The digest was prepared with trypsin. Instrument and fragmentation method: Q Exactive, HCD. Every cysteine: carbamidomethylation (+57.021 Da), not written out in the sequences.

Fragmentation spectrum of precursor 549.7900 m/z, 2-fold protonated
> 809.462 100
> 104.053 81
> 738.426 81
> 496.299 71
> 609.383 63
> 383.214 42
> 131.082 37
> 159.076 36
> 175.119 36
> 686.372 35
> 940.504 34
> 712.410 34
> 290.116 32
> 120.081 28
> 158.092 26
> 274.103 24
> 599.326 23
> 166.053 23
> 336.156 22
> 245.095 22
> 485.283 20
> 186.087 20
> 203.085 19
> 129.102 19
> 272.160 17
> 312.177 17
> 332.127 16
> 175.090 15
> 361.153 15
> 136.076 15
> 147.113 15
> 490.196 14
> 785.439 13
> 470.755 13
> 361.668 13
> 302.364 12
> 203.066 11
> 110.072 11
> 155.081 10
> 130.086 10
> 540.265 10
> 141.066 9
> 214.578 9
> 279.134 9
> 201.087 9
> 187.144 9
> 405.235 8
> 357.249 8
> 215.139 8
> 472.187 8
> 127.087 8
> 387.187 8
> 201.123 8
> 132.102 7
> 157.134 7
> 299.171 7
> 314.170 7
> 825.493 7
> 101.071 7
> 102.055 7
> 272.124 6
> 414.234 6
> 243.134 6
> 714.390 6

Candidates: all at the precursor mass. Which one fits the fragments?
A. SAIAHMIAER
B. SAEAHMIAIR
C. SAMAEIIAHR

SAMAEIIAHR, candidate C.

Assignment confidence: 99%
Annotated peaks: {"102.055": "E immonium", "104.053": "M immonium", "110.072": "H immonium", "131.082": "a2", "141.066": "b2-H2O", "158.092": "y1-NH3", "159.076": "b2", "175.090": "internal-AM-CO", "175.119": "y1", "201.087": "internal-AE", "203.085": "internal-AM", "215.139": "internal-EI-CO", "243.134": "internal-EI", "290.116": "b3", "312.177": "y2", "314.170": "internal-AEI", "332.127": "internal-MAE", "361.153": "b4", "383.214": "y3", "405.235": "y7(2+)", "470.755": "y8(2+)", "472.187": "b5-H2O", "490.196": "b5", "496.299": "y4", "609.383": "y5", "738.426": "y6", "809.462": "y7", "940.504": "y8"}